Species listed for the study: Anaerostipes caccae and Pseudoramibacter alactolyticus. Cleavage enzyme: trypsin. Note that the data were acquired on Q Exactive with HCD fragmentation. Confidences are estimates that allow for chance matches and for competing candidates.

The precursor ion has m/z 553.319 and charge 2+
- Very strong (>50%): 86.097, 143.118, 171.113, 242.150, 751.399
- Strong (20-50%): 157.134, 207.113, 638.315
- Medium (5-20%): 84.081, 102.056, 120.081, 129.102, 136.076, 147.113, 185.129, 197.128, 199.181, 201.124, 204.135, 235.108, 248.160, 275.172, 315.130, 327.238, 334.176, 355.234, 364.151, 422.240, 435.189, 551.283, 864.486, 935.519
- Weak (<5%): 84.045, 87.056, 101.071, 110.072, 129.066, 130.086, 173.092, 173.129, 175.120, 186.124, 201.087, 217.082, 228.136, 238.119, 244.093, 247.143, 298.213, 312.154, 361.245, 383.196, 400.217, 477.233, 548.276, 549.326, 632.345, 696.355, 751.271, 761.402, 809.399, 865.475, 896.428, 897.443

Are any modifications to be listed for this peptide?
No, nothing to report.

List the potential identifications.
GLAIISEFAGK (prob. 0.99)

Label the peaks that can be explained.
84.05 imm E-H2O | 84.08 imm K-NH3 | 86.10 imm L/I | 101.07 internal AG-CO | 102.06 imm E | 120.08 imm F | 129.07 internal AG | 129.10 y1-H2O | 130.09 y1-NH3 | 143.12 a2 | 147.11 y1 | 157.13 internal LA-CO | 171.11 b2 | 173.13 internal IS-CO | 185.13 internal LA | 186.12 y2-H2O | 201.12 internal IS | 204.14 y2 | 217.08 internal SE | 242.15 b3 | 275.17 y3 | 298.21 internal LAI | 327.24 a4 | 355.23 b4 | 364.15 internal SEF | 422.24 y4 | 435.19 internal SEFA | 477.23 internal ISEF | 551.28 y5 | 638.32 y6 | 751.40 y7 | 864.49 y8 | 935.52 y9

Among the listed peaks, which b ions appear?
b2, b3 and b4.

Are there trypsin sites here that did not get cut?
None present.

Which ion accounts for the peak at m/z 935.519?
The ion at m/z 935.519 is y9, corresponding to the last 9 residues (AIISEFAGK), charge 1+.